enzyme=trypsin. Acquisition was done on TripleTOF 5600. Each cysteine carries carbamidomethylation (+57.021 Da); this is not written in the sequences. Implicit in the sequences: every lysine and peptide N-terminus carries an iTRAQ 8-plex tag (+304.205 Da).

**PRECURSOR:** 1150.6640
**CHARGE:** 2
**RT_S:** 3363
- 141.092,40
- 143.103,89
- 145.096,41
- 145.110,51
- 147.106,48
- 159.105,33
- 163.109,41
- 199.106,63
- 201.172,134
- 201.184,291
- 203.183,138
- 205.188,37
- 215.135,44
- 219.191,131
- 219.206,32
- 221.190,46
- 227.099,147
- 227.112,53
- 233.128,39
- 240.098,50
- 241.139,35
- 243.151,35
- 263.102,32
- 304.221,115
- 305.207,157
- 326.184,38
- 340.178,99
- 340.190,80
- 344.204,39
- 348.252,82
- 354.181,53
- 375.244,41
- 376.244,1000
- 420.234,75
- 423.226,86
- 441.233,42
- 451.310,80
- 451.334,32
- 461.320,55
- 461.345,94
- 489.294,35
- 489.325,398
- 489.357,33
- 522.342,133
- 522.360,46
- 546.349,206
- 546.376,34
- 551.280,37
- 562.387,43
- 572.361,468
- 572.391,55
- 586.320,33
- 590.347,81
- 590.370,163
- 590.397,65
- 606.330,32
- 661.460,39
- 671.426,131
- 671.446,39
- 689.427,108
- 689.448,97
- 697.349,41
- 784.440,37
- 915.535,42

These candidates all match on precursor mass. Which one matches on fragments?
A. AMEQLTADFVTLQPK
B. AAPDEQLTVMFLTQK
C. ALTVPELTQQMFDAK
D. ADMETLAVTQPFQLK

The answer is C.

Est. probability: 0.99
Assignments:
  199.11 int. PE-28
  215.14 int. LT
  227.10 int. PE
  305.21 tag ion
  348.25 a1
  376.24 b1
  451.31 y1
  489.33 b2
  522.36 y2
  562.39 a3
  572.36 b3-18
  590.37 b3
  671.43 b4-18
  689.45 b4
  784.44 y4
  915.54 b6